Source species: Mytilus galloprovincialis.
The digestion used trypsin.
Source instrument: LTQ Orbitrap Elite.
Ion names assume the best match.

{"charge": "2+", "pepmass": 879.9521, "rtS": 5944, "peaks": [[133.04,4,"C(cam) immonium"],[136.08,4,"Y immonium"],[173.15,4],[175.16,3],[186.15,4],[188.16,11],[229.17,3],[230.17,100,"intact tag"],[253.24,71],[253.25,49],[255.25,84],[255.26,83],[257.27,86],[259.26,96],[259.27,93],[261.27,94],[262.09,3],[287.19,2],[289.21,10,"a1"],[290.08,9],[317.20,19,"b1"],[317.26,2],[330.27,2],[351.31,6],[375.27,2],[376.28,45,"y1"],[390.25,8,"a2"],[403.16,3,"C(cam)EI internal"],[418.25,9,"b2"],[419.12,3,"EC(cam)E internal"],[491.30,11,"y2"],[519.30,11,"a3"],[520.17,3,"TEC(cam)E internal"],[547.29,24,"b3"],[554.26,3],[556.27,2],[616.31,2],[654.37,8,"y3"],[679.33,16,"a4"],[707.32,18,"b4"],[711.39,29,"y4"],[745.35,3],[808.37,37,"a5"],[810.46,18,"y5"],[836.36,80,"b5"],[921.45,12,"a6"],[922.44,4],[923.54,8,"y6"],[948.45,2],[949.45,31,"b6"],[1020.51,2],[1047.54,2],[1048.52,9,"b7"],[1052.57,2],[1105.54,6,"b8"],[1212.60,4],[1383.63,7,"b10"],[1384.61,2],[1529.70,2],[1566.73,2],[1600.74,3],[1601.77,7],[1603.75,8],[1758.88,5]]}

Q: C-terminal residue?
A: K = lysine.

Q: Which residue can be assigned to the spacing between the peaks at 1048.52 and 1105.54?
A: Gap: 57.02 | Match: glycine (G) | Residue mass: 57.02

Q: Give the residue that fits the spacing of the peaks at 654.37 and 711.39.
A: Measured gap 57.02 versus residue mass 57.02: a match to glycine (G).

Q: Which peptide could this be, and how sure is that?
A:
1. (tmt)-STEC(cam)EIVGYDK(tmt)	very high